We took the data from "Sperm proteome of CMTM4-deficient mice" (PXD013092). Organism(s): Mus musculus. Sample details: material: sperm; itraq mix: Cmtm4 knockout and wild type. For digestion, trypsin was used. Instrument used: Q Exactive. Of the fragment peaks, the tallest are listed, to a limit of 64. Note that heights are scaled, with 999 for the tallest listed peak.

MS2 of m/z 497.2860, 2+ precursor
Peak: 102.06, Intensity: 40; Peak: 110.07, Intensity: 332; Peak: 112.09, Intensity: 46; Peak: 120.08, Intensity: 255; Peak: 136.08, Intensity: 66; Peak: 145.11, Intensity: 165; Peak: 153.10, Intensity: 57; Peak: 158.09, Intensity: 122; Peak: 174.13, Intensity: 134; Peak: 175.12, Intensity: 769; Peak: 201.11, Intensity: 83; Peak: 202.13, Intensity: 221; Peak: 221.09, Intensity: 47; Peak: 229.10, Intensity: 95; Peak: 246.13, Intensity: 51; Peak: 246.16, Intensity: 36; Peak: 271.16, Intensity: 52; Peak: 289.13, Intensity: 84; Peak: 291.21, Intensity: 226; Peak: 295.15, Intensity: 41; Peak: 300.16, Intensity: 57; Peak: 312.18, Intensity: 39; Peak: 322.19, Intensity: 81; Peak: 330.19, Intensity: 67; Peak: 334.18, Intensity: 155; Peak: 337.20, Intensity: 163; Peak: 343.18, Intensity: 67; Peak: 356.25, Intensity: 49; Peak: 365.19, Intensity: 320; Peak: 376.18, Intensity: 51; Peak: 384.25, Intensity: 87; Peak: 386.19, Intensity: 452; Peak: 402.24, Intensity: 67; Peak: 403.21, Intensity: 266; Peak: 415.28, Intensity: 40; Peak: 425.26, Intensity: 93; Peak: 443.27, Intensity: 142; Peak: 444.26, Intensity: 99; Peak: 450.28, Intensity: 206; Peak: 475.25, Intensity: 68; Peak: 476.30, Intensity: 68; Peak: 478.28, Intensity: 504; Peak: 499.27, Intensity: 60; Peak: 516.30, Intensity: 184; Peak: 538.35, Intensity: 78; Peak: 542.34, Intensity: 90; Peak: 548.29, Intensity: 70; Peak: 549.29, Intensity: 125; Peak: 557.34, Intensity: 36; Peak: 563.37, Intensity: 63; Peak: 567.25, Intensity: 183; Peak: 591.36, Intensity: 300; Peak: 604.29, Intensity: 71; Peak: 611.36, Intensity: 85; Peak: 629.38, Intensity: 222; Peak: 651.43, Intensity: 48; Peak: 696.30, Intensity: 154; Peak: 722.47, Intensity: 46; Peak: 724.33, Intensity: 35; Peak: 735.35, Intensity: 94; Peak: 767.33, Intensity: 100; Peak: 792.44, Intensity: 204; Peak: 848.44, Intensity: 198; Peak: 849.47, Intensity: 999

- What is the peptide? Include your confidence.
  [+144.1021]-GYLLPMR
Probability correct: 0.99

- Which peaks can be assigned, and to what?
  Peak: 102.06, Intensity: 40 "n/a"; Peak: 110.07, Intensity: 332 "n/a"; Peak: 112.09, Intensity: 46 "R-17 immonium"; Peak: 120.08, Intensity: 255 "n/a"; Peak: 136.08, Intensity: 66 "Y immonium"; Peak: 145.11, Intensity: 165 "intact tag"; Peak: 153.10, Intensity: 57 "n/a"; Peak: 158.09, Intensity: 122 "y1-17"; Peak: 174.13, Intensity: 134 "a1"; Peak: 175.12, Intensity: 769 "y1"; Peak: 201.11, Intensity: 83 "int(PM-28)"; Peak: 202.13, Intensity: 221 "b1"; Peak: 221.09, Intensity: 47 "n/a"; Peak: 229.10, Intensity: 95 "int(PM)"; Peak: 246.13, Intensity: 51 "n/a"; Peak: 246.16, Intensity: 36 "n/a"; Peak: 271.16, Intensity: 52 "n/a"; Peak: 289.13, Intensity: 84 "y2-17"; Peak: 291.21, Intensity: 226 "n/a"; Peak: 295.15, Intensity: 41 "n/a"; Peak: 300.16, Intensity: 57 "n/a"; Peak: 312.18, Intensity: 39 "n/a"; Peak: 322.19, Intensity: 81 "n/a"; Peak: 330.19, Intensity: 67 "n/a"; Peak: 334.18, Intensity: 155 "n/a"; Peak: 337.20, Intensity: 163 "a2"; Peak: 343.18, Intensity: 67 "n/a"; Peak: 356.25, Intensity: 49 "n/a"; Peak: 365.19, Intensity: 320 "b2"; Peak: 376.18, Intensity: 51 "n/a"; Peak: 384.25, Intensity: 87 "n/a"; Peak: 386.19, Intensity: 452 "y3-17"; Peak: 402.24, Intensity: 67 "n/a"; Peak: 403.21, Intensity: 266 "y3"; Peak: 415.28, Intensity: 40 "n/a"; Peak: 425.26, Intensity: 93 "n/a"; Peak: 443.27, Intensity: 142 "n/a"; Peak: 444.26, Intensity: 99 "n/a"; Peak: 450.28, Intensity: 206 "a3"; Peak: 475.25, Intensity: 68 "n/a"; Peak: 476.30, Intensity: 68 "n/a"; Peak: 478.28, Intensity: 504 "b3"; Peak: 499.27, Intensity: 60 "y4-17"; Peak: 516.30, Intensity: 184 "y4"; Peak: 538.35, Intensity: 78 "n/a"; Peak: 542.34, Intensity: 90 "n/a"; Peak: 548.29, Intensity: 70 "n/a"; Peak: 549.29, Intensity: 125 "n/a"; Peak: 557.34, Intensity: 36 "n/a"; Peak: 563.37, Intensity: 63 "a4"; Peak: 567.25, Intensity: 183 "n/a"; Peak: 591.36, Intensity: 300 "b4"; Peak: 604.29, Intensity: 71 "n/a"; Peak: 611.36, Intensity: 85 "n/a"; Peak: 629.38, Intensity: 222 "y5"; Peak: 651.43, Intensity: 48 "n/a"; Peak: 696.30, Intensity: 154 "n/a"; Peak: 722.47, Intensity: 46 "n/a"; Peak: 724.33, Intensity: 35 "n/a"; Peak: 735.35, Intensity: 94 "n/a"; Peak: 767.33, Intensity: 100 "n/a"; Peak: 792.44, Intensity: 204 "y6"; Peak: 848.44, Intensity: 198 "n/a"; Peak: 849.47, Intensity: 999 "n/a"

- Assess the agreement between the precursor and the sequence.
  From the calculated m/z, 497.2872, an error of -2.5 ppm follows.

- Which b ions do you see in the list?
  b1, b2, b3 and b4.